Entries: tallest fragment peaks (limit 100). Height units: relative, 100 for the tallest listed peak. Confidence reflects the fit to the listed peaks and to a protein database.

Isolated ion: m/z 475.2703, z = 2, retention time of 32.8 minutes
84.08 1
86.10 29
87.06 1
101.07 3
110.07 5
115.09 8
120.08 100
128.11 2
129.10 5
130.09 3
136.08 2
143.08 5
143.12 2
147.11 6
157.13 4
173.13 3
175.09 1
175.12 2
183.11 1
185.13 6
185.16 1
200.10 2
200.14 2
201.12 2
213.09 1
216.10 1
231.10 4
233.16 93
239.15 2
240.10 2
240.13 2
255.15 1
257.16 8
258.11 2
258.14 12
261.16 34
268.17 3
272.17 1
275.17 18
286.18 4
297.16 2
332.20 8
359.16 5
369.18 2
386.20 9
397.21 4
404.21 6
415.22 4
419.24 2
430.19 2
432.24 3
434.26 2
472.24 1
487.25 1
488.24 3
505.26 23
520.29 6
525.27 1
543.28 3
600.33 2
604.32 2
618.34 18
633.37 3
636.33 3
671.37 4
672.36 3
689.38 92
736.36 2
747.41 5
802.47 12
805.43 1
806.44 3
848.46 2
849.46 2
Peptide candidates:
- FLALTEQK (almost certain, 99%)
Mods: none
Molecular formula: C44H72N10O13
Mass error: -2.1 ppm
Cleavages seen: 7 of 7
Observed mass: 948.526 Da
Stretches of unproven order: none
Interpreted peaks: 84.08 = imm K-NH3, 86.10 = imm L/I, 101.07 = imm Q, 120.08 = imm F, 129.10 = y1-H2O, 130.09 = y1-NH3, 147.11 = y1, 157.13 = int(LA-CO), 185.13 = int(LA), 213.09 = int(TE-H2O), 231.10 = int(TE), 233.16 = a2, 240.10 = int(EQ-H2O), 257.16 = y2-H2O, 258.11 = int(EQ), 258.14 = y2-NH3, 261.16 = b2, 268.17 = int(ALT-H2O), 275.17 = y2, 286.18 = int(ALT), 332.20 = b3, 359.16 = int(TEQ), 386.20 = y3-H2O, 404.21 = y3, 415.22 = int(ALTE), 472.24 = int(LTEQ), 487.25 = y4-H2O, 488.24 = y4-NH3, 505.26 = y4, 600.33 = y5-H2O, 618.34 = y5, 671.37 = y6-H2O, 672.36 = y6-NH3, 689.38 = y6, 802.47 = y7
Looks chimeric with: VTNITFPR [z=2] - 175.12 = y1, 201.12 = b2, 272.17 = y2, 419.24 = y3, 520.29 = y4, 633.37 = y5, 747.41 = y6, 848.46 = y7

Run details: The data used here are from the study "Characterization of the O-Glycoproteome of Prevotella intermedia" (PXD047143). The sample was obtained from Prevotella intermedia ATCC 25611 = DSM 20706. Cells lysed and fractionated; SDS-PAGE into 12 gel segments, in-gel trypsin digestion; Dionex UHPLC with Orbitrap Fusion Lumos, FAIMS, HCD/CID/ETD/EThcD. Conditions of this sample: strain: ATCC 25611. The peptides result from digestion with trypsin. Acquisition was done on Orbitrap Fusion Lumos.